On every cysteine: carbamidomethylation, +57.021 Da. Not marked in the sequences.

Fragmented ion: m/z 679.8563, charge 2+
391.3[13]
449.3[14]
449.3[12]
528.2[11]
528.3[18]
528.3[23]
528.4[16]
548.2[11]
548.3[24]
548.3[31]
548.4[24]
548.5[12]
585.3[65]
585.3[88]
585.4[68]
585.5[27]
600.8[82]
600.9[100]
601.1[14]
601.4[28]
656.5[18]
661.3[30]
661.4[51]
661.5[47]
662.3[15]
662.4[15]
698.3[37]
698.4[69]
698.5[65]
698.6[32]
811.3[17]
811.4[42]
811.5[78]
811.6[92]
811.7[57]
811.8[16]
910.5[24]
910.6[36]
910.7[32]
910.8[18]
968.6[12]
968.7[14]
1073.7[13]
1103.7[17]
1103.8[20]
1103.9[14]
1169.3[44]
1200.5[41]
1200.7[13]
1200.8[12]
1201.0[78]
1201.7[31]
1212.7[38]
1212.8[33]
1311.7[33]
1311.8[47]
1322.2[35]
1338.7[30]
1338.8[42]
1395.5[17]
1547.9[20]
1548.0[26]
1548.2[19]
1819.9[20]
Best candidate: GVEYVIIGHSER
Confidence: 0.90
Modifications: none
Elemental formula: C60H95N17O19
Calculated mass: 1357.6990 Da
Precursor mass error: -0.7 ppm
Cleavages seen: 7 of 11
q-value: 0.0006
Measured neutral mass: 1357.698 Da
Peptide ends: one end was not made by the enzyme
Order not fixed by the main ion series: G1-E3, S10-R12
Peak assignments:
| m/z | ion |
|---|---|
| 391.3 | y3 |
| 449.3 | b4 |
| 528.3 | y4 |
| 548.3 | b5 |
| 585.3 | y5 |
| 661.4 | b6 |
| 698.4 | y6 |
| 811.6 | y7 |
| 910.6 | y8 |
| 968.7 | b9 |
| 1073.7 | y9 |

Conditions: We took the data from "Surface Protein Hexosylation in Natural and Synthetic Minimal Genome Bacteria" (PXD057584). Species in the dataset: Mycoplasmoides genitalium G37 and Mycoplasma mycoides subsp. capri str. GM12. Sample details: strain: JCVI-Syn3A; material: membrane-enriched cell fraction; genotype: synthetic minimal genome; medium: SP4 medium with 3 mg/mL maltose; time: stationary phase; extract: trypsin/Lys-C digest, C18 cleanup. Digestion protease: trypsin. The mass spectrometer used for acquisition was LTQ Orbitrap Velos Pro. Low-resolution MS/MS; allow 0.5 m/z on fragment masses.